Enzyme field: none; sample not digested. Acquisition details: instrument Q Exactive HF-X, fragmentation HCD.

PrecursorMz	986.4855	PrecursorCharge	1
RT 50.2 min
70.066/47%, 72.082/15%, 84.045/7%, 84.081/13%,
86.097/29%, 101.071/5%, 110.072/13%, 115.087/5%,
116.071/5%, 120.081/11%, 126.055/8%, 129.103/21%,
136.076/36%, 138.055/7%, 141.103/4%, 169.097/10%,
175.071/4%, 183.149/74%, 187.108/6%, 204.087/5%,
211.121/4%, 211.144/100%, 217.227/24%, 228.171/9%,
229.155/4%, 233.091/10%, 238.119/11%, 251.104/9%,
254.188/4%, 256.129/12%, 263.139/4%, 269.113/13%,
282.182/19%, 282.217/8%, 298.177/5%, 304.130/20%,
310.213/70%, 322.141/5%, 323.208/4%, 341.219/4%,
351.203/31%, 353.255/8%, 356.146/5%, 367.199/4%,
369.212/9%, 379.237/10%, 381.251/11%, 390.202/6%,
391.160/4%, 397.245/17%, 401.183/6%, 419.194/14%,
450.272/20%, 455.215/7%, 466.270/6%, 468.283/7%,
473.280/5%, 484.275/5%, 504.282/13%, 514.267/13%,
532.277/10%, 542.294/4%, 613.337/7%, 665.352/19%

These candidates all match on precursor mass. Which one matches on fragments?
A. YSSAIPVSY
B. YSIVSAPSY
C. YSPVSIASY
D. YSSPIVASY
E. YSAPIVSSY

Answer: E

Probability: 99%
Matched peaks:
* 70.07 = imm(P)
* 72.08 = imm(V)
* 86.10 = imm(L/I)
* 136.08 = imm(Y)
* 238.12 = SAP-H2O internal
* 251.10 = b2
* 256.13 = SAP internal
* 269.11 = y2
* 282.18 = API internal
* 310.21 = PIV internal
* 322.14 = b3
* 356.15 = y3
* 369.21 = SAPI internal
* 381.25 = APIV internal
* 397.25 = PIVS internal
* 401.18 = b4-H2O
* 419.19 = b4
* 455.22 = y4
* 484.28 = PIVSS internal
* 504.28 = a5
* 514.27 = b5-H2O
* 532.28 = b5
* 613.34 = b6-H2O
* 665.35 = y6